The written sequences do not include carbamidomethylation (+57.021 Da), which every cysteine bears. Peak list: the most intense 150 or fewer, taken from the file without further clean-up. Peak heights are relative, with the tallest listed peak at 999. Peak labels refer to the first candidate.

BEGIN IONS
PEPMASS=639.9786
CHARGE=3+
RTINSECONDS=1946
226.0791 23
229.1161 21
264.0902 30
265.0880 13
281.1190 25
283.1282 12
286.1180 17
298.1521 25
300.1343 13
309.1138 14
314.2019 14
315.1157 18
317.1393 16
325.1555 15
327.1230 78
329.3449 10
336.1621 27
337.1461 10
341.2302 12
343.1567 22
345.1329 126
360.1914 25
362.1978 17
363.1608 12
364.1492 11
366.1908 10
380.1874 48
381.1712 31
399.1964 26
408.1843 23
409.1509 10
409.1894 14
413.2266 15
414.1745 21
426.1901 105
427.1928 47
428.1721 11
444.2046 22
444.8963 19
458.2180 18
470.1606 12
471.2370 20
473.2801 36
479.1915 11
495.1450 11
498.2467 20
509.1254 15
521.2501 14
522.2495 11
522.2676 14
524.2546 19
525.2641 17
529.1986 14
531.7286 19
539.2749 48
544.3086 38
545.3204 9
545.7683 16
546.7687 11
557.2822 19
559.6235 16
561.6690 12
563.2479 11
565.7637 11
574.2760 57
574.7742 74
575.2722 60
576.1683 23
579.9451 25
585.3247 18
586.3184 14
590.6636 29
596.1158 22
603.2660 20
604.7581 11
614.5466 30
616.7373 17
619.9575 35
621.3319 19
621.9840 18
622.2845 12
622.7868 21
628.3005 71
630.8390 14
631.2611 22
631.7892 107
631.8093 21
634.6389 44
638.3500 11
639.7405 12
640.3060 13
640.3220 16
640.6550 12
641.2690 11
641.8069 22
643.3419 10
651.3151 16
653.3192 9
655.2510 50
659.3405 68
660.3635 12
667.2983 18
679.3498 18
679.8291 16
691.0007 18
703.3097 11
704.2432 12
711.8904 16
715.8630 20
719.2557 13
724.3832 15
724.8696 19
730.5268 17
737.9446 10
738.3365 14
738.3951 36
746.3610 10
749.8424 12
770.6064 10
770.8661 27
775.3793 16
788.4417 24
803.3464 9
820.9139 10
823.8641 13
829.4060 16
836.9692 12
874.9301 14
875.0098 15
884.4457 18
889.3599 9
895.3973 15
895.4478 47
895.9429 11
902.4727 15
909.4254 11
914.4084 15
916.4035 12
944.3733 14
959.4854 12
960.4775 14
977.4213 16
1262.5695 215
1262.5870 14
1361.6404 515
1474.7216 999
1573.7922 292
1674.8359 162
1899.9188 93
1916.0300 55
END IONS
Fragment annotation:
473.2801 → y4
659.3405 → y6 +DA
959.4854 → y9 +GDK
545.7683 → y10^2 +M
574.2760 → y11^2 +G
1262.5695 → y12 +D
631.7892 → y12^2
1361.6404 → y13 +V
1474.7216 → y14 +I
1573.7922 → y15 +V
525.2641 → y15^3
1674.8359 → y16 +T
444.2046 → b4
884.4457 → y8-H2O
471.2370 → y9-H2O^2
565.7637 → y11-NH3^2
622.7868 → y12-H2O^2
829.4060 → y16-NH3^2
226.0791 → b2-H2O
539.2749 → b5-H2O
638.3500 → b6-H2O
770.8661 → b15-H2O^2
317.1393 → a3
574.7742 → y11^2 iso1
575.2722 → y11^2 iso2
Proposed sequence: ENTVIVDGMGDKDAIANR
Certainty: very high
PTMs: none
Elemental formula: C78H132N24O30S
Theoretical neutral mass: 1916.9262 Da
Share of listed intensity explained: 52%
Bond coverage: 10 of 17
Measured neutral mass: 1916.914 Da
Stretches of unproven order: E1-N2, G10-K12, D13-A14, I15-R18

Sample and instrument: Cleavage enzyme: trypsin.